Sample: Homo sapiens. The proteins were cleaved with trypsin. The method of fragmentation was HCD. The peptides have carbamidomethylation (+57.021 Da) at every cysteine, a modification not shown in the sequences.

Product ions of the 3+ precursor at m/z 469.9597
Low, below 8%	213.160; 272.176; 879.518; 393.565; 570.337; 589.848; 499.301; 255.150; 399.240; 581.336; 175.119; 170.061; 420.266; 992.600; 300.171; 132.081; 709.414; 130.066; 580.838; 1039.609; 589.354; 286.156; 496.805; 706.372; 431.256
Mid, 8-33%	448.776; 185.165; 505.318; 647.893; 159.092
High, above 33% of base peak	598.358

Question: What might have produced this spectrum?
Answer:
  LVWLGLRAPLGGR - confident

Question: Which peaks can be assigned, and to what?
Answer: 159.09 [immonium W], 175.12 [y1+], 185.17 [a2+], 213.16 [b2+], 272.18 [int WL-CO], 286.16 [int VW], 300.17 [int WL], 399.24 [b3+], 420.27 [y8++], 448.78 [y9++], 496.81 [y10-NH3++], 499.30 [y5+], 505.32 [y10++], 570.34 [y6+], 589.85 [y11-NH3++], 598.36 [y11++], 647.89 [y12++], 709.41 [y7-NH3+], 879.52 [y9-NH3+], 992.60 [y10-NH3+]